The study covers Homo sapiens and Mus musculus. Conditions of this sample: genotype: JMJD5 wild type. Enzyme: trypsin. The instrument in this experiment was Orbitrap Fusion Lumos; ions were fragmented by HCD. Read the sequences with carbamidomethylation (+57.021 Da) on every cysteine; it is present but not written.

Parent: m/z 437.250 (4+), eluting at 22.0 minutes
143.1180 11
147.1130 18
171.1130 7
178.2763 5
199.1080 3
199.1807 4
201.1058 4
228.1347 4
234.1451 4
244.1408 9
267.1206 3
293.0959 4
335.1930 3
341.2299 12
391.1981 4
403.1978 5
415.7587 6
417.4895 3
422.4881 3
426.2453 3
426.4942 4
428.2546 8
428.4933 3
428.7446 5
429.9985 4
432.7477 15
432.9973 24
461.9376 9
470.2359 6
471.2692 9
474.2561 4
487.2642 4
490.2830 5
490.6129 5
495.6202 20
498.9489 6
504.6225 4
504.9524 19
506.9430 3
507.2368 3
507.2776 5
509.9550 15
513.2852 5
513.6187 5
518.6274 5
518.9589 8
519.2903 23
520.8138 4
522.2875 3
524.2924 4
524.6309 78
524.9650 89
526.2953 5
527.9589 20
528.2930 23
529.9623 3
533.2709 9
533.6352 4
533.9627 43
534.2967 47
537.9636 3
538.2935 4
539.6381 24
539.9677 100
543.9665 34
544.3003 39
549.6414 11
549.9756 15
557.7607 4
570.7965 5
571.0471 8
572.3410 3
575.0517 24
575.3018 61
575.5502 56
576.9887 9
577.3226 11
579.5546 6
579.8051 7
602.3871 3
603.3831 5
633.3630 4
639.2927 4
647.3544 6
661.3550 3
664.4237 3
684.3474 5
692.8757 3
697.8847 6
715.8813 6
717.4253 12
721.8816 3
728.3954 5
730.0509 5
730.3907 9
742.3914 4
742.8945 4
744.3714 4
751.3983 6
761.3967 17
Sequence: VAVRVRPFNSRETSK, probability 0.98
Chemical formula: C75H128N26O22
Calculated mass: 1744.9696 Da
Bonds covered: 7 of 14
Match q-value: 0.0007
Residues whose order the peaks leave open: V3-R6, P7-R11
Peaks accounted for:
m/z 147.1130: y1
m/z 234.1451: y2
m/z 335.1930: y3
m/z 533.2709: y9++
m/z 549.6414: y14+++
m/z 171.1130: b2
m/z 341.2299: b6++
m/z 428.2546: b11+++
m/z 471.2692: b12+++
m/z 504.9524: b13+++
m/z 533.9627: b14+++
m/z 730.3907: y12-NH3++
m/z 664.4237: b6-NH3
m/z 633.3630: b11-NH3++
m/z 697.8847: b12-NH3++
m/z 143.1180: a2
m/z 432.7477: precursor-H2O++++
m/z 432.9973: precursor-NH3++++
m/z 534.2967: b14+++ M+1
m/z 549.9756: y14+++ M+1